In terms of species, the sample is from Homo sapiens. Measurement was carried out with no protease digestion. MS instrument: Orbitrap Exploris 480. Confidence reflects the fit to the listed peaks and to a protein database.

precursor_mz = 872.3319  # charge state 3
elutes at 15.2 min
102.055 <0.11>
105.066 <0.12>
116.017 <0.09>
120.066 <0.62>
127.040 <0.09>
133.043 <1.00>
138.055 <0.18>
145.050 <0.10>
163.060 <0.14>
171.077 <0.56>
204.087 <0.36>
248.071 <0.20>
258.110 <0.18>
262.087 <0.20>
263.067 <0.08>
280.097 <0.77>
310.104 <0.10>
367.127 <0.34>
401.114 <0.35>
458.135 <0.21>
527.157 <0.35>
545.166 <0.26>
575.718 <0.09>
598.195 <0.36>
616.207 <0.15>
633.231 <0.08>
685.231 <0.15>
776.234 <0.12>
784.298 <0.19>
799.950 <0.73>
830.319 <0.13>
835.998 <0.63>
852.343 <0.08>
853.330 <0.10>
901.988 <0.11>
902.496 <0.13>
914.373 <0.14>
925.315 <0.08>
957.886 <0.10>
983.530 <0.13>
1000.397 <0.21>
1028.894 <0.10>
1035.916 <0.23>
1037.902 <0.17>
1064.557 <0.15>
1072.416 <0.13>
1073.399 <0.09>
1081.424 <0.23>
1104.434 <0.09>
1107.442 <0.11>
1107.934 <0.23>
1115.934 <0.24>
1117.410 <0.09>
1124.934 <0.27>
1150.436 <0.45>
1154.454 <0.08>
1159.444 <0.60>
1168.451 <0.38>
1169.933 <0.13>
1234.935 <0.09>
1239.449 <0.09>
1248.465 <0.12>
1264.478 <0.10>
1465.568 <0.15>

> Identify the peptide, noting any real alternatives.
- [-17.0265]-QEC[+57.0215]GSAC[+57.0215]VKTC[+57.0215]SNPQHSC[+57.0215]SSSC[+57.0215]T	0.99

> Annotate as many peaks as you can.
y1 at 120.066 | y2 at 280.097 | y3 at 367.127 | y8 at 925.315 | y10 at 1150.436 | y10++ at 575.718 | y17++ at 1000.397 | y18++ at 1035.916 | y20++ at 1107.934 | b3 at 401.114 | b4 at 458.135 | b5 at 545.166 | b6 at 616.207 | b7 at 776.234 | b10 at 1104.434 | b11 at 1264.478 | b13 at 1465.568 | b16++ at 914.373 | b17++ at 957.886 | b18++ at 1037.902 | b19++ at 1081.424 | b20++ at 1124.934 | b21++ at 1168.451 | b22++ at 1248.465 | y1-H2O at 102.055 | y2-H2O at 262.087 | b5-H2O at 527.157 | b6-H2O at 598.195 | b18-H2O++ at 1028.894 | b19-H2O++ at 1072.416 | b20-H2O++ at 1115.934 | b21-H2O++ at 1159.444 | b22-H2O++ at 1239.449 | internal-C[+57.0215]S at 248.071 | imm C(cam) at 133.043

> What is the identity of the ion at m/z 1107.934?
The peak at m/z 1107.934 comes from y20++, that is, the last 20 residues (GSACVKTCSNPQHSCSSSCT), charge 2+.

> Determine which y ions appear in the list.
y1, y2, y3, y8, y10, y17, y18 and y20.